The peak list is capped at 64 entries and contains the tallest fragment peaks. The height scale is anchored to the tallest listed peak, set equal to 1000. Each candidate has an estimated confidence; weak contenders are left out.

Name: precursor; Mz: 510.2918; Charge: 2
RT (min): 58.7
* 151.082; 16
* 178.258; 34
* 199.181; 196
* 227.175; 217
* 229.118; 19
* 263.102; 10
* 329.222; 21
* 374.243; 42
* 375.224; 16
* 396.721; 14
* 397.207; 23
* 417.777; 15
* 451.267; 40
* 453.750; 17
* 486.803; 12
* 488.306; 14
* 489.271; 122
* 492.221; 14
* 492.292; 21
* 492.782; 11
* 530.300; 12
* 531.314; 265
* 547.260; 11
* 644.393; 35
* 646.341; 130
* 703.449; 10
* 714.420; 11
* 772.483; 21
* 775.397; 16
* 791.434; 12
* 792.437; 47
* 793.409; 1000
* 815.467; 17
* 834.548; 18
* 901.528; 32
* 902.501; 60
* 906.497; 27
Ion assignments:
  531.314 y5+
  646.341 y6+
  793.409 y7+
  397.207 y7++
  906.497 y8+
  453.750 y8++
  227.175 b2+
  374.243 b3+
  489.271 b4+
  714.420 b6+
  815.467 b7+
  902.501 b8+
  775.397 y7-H2O+
  199.181 a2+
  263.102 int. FD
Likeliest peptide: ILFDPKTSV
Confidence in the match: 0.99
Explained intensity: 83%; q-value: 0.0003; Source protein: CAP-Gly domain-containing linker protein 4 (CLIP4, Q8N3C7); Location: 59-67; Protein's organism: Homo sapiens; Stretches of unproven order: P5-K6

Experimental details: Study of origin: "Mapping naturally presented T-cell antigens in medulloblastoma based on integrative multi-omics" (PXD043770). Material from Homo sapiens was analysed. Sample conditions: material: brain tumor tissue; clinical group: medulloblastoma; extract: HLA class I immunoprecipitation (W6/32). The peptides under study were measured in the absence of a protease digestion step. The peptide ions were fragmented by CID; the mass spectrometer was Orbitrap Fusion Lumos.